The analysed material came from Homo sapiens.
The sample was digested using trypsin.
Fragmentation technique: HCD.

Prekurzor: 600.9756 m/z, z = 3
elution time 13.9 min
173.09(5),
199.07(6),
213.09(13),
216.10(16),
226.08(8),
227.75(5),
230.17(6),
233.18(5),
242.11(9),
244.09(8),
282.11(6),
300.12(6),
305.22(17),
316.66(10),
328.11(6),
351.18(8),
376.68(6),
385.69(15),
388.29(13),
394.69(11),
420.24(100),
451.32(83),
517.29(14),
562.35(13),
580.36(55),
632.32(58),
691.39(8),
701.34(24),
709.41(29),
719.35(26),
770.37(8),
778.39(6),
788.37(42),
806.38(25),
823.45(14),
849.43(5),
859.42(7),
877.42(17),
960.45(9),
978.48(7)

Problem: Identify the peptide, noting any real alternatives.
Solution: (tmtpro)-DPDSSATNEEK(tmtpro)
Confidence: 99%

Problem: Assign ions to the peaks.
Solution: int. AT = 173.09, int. PD = 213.09, int. TN = 216.10, int. NE-H2O = 226.08, int. NE = 244.09, int. PDS-H2O = 282.11, int. PDS = 300.12, tag ion = 305.22, b1+ = 420.24, y1+ = 451.32, b2+ = 517.29, y2-H2O+ = 562.35, y2+ = 580.36, b3+ = 632.32, y3-H2O+ = 691.39, b4-H2O+ = 701.34, y3+ = 709.41, b4+ = 719.35, a5+ = 778.39, b5-H2O+ = 788.37, b5+ = 806.38, y4+ = 823.45, a6+ = 849.43, b6-H2O+ = 859.42, b6+ = 877.42, b7-H2O+ = 960.45, b7+ = 978.48

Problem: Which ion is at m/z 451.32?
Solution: The ion observed at m/z 451.32 is y1+. It represents the last residue (K), charge 1+.

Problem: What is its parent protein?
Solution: Angiogenic factor with G patch and FHA domains 1 (AGGF1, Q8N302), residues 280 to 290.

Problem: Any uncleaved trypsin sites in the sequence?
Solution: None were missed.